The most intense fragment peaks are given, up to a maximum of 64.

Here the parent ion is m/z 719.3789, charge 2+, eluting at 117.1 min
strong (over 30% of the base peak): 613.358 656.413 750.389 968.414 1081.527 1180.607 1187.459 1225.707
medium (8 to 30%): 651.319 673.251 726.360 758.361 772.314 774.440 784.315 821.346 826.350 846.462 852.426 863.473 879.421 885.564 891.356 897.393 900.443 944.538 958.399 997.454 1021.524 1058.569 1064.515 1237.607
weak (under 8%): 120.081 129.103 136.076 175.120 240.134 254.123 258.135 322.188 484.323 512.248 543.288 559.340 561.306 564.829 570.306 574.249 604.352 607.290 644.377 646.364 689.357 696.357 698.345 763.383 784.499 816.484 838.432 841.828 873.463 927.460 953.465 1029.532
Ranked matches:
1. ASVVW[Dioxidation]IVGQYQR | 90%
Mods: dioxidation on W5; Calculated mass: 1436.7412 Da; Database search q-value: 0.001; Protein's organism: Toxoplasma gondii; Measured neutral mass: 1436.743 Da; Order taken from the database: A1-V3, V4-W5, G8-Q11
Peak annotations: 750.389 = y6, 1180.607 = y9, 1064.515 = y8-17, 863.473 = y7, 651.319 = y5, 136.076 = imm(Y), 175.120 = y1, 240.134 = b3-18

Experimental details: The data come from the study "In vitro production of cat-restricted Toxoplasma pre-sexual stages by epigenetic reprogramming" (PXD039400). Organisms in this study: Homo sapiens and Toxoplasma gondii RH. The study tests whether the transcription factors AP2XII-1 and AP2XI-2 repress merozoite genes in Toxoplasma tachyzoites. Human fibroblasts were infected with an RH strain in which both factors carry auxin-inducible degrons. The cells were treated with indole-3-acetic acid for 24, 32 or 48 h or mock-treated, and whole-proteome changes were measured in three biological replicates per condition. The enzyme used for digestion was trypsin. Run on Q Exactive HF.